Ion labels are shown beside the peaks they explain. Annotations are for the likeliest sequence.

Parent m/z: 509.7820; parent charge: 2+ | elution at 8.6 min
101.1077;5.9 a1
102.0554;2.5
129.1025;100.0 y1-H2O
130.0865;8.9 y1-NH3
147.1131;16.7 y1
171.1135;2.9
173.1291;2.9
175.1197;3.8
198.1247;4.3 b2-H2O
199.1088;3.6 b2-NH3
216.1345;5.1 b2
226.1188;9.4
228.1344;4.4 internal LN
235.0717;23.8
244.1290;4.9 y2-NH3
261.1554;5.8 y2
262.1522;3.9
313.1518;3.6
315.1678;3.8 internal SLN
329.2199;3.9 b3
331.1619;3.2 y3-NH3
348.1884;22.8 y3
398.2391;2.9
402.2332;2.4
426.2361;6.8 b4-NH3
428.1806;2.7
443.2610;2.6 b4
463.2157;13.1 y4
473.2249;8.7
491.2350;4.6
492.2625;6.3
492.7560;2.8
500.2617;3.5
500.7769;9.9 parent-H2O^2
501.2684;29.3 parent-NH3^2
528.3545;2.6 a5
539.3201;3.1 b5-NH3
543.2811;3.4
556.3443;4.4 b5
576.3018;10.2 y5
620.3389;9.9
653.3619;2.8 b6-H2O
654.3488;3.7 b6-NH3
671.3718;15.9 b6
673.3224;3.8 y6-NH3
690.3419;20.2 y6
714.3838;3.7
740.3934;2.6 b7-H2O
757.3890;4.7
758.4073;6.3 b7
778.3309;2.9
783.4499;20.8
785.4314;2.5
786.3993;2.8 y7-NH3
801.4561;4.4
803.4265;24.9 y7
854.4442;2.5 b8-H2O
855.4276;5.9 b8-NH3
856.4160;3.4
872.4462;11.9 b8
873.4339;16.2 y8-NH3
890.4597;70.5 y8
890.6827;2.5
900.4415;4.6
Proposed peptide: KSLNLDSNK
Estimated confidence: confident, 99%
Precursor error: +3.9 ppm | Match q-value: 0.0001 | Source protein: RNA-binding region RNP-1 (RNA recognition motif):Adenylate cyclase (MMP1064, Q6LYC7) | Location: 58-66 | Protein's organism: Methanococcus maripaludis | Order not shown by the fragments: none

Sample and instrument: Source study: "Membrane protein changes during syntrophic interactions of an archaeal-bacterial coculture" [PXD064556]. Organisms in this study: Nitratidesulfovibrio vulgaris str. Hildenborough and Methanococcus maripaludis S2. Conditions of this sample: treatment: monoculture; material: whole cells; medium: CCMA medium, anaerobic, 37 °C; time: stationary phase. Digestion enzyme: trypsin. The measurements used Orbitrap Exploris 480 as the mass spectrometer and HCD for fragmentation.